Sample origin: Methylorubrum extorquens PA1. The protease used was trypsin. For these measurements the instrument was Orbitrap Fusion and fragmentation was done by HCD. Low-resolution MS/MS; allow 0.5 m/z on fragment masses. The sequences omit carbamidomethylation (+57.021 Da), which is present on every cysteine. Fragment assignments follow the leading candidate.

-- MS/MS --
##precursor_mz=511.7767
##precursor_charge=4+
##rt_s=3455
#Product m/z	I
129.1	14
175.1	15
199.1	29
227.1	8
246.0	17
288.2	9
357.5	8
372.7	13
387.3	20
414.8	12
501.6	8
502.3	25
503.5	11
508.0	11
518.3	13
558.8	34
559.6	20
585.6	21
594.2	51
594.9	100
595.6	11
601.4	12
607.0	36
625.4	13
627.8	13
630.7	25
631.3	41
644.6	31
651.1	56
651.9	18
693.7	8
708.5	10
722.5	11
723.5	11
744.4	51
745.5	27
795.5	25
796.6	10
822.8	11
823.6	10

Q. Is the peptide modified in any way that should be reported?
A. No, there is none to report.

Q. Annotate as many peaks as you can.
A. 175.1 -> y1, 288.2 -> y2, 387.3 -> y3, 502.3 -> y4, 601.4 -> y5, 558.8 -> y9++, 594.2 -> y10++, 651.1 -> y11++, 708.5 -> y12++, 607.0 -> y15+++, 644.6 -> y16+++, 227.1 -> b2, 744.4 -> b6, 372.7 -> b6++, 722.5 -> b12++, 199.1 -> a2, 503.5 -> y4 M+1, 745.5 -> b6 M+1

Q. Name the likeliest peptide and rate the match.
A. {"LIRDMDIATREEVDVLR": 0.99}

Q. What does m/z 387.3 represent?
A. The ion at m/z 387.3 is y3, corresponding to the last 3 residues (VLR), charge 1+.